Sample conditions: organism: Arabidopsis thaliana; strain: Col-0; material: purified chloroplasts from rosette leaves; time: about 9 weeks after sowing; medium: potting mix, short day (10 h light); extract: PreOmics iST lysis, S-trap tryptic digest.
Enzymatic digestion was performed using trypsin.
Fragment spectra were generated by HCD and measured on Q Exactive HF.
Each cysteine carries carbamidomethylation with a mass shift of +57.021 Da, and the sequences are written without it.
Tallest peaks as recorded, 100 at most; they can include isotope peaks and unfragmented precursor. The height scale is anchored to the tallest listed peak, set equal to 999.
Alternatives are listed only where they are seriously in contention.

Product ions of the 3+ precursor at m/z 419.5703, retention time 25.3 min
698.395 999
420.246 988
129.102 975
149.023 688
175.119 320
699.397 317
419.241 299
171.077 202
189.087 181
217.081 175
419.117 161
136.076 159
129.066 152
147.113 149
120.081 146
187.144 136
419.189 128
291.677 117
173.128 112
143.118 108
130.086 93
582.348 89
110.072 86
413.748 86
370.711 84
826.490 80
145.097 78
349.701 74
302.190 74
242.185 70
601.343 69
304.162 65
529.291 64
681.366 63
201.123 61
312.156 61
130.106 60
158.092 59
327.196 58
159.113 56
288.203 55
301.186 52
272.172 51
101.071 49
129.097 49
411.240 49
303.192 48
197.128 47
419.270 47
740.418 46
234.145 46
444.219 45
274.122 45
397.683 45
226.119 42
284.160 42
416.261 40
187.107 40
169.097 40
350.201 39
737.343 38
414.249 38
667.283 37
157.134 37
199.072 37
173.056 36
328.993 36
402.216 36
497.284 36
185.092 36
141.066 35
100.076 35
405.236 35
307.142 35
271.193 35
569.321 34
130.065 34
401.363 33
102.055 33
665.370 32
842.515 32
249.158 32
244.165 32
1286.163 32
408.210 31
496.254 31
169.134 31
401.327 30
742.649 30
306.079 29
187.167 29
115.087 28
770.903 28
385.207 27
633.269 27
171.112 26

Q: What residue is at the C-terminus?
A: The residue is arginine (R).

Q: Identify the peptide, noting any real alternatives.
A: TDTLKPGQQLR
Estimated confidence: 0.99
Other contenders: -

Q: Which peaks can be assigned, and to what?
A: Q immonium = 101.071, y(1)-NH3 = 158.092, y(1) = 175.119, a(2) = 189.087, b(2)-H2O = 199.072, b(2) = 217.081, y(2) = 288.203, y(6) 2+ = 349.701, y(6) 2+ iso1 = 350.201, y(7)-NH3 2+ = 405.236, y(7) 2+ = 413.748, y(7) 2+ iso1 = 414.249, y(3) = 416.261, y(10)-H2O 2+ = 569.321, y(5) = 601.343, y(6)-NH3 = 681.366, y(6) = 698.395, y(6) iso1 = 699.397, y(7) = 826.490

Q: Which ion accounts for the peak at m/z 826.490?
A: m/z 826.490 corresponds to y(7), i.e. the last 7 residues (KPGQQLR), charge 1+.

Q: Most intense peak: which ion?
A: m/z 698.395 is due to y(6), that is, the last 6 residues (PGQQLR), charge 1+.

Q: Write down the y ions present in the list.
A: y1, y2, y3, y5, y6 and y7.